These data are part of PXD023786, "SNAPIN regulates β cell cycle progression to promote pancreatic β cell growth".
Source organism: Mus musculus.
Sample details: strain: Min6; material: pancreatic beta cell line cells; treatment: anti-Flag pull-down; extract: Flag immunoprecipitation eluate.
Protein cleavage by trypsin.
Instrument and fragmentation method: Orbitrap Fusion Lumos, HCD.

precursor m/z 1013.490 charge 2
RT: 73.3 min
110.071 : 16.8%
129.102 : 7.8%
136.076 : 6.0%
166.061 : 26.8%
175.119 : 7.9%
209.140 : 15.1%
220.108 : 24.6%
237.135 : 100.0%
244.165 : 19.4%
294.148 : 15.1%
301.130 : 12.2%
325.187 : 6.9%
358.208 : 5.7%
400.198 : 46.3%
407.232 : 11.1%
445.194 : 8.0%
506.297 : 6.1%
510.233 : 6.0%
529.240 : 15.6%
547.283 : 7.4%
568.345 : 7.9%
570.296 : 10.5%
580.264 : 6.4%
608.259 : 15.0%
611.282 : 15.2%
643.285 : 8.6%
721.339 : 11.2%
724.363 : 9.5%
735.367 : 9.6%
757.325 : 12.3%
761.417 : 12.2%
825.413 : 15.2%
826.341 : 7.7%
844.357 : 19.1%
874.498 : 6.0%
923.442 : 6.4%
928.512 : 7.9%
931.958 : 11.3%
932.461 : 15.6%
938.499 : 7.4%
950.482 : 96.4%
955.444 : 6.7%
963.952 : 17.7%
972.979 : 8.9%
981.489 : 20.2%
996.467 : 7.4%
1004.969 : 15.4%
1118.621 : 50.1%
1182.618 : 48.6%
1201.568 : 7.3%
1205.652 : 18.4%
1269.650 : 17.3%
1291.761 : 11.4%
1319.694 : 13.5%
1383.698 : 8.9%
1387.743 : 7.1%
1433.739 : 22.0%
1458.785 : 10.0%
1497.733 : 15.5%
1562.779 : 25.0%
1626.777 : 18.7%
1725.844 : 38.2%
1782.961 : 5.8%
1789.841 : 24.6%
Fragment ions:
mz,ion
237.135,b2
1118.621,y10-CH4SO
1182.618,y10
400.198,b3
1725.844,y15-CH4SO
1562.779,y14-CH4SO
1789.841,y15
1433.739,y13-CH4SO
981.489,prec-CH4SO(2+)
844.357,b7
1626.777,y14
1205.652,y11-CH4SO
963.952,y16(2+)
1269.650,y11
110.071,imm. H
932.461,y16-CH4SO(2+) 13C
529.240,b4
1497.733,y13
1004.969,prec-NH3(2+)
611.282,y5
825.413,y7
209.140,a2
1319.694,y12-CH4SO
757.325,b6
301.130,int(HY)
761.417,y7-CH4SO
931.958,y16-CH4SO(2+)
724.363,y6
1383.698,y12
643.285,b5
175.119,y1
826.341,b7-H2O
938.499,y8
547.283,y5-CH4SO
1201.568,b10
955.444,y16-NH3(2+)
874.498,y8-CH4SO
510.233,y4
136.076,imm. Y
Candidate: VHYENNSPFLTITSM(+15.99)TR (prob. 0.99)
Calculated mass: 2024.9626 Da; Intensity explained: 68%; Cleavages seen: 13 of 16; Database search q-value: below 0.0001; Protein match: Dolichyl-diphosphooligosaccharide--protein glycosyltransferase subunit 1 (Rpn1, Q91YQ5); Residues: 217-233; Taxon: Mus musculus; Measured neutral mass: 2024.965 Da; Order taken from the database: P8-F9, S14-T16